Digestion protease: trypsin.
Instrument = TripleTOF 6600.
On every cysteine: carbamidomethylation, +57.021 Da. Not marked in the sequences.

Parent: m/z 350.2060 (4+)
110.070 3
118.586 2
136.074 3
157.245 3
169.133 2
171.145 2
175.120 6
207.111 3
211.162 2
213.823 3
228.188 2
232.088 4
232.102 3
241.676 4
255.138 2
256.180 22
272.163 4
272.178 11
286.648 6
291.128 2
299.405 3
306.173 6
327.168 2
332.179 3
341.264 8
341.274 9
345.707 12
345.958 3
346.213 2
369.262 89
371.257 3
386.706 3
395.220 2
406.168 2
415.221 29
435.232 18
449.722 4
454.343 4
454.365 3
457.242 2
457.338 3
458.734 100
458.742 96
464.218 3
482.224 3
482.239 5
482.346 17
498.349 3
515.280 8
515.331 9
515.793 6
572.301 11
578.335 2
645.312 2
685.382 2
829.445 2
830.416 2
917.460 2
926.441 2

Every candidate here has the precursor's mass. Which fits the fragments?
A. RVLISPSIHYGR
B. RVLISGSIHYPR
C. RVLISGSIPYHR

Answer: B, RVLISGSIHYPR.

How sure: 0.99
Annotated peaks:
imm. H	110.070
imm. Y	136.074
y1	175.120
a2	228.188
b4²⁺	241.676
y2-NH3	255.138
b2	256.180
y2	272.178
y4²⁺	286.648
a3	341.264
parent-H2O⁴⁺	345.707
parent-NH3⁴⁺	345.958
parent-NH3⁴⁺ 13C	346.213
b3	369.262
y6²⁺	386.706
y7²⁺	415.221
y3	435.232
y8-H2O²⁺	449.722
y8²⁺	458.734
b4	482.346
y9²⁺	515.280
y4	572.301
y5	685.382
y7	829.445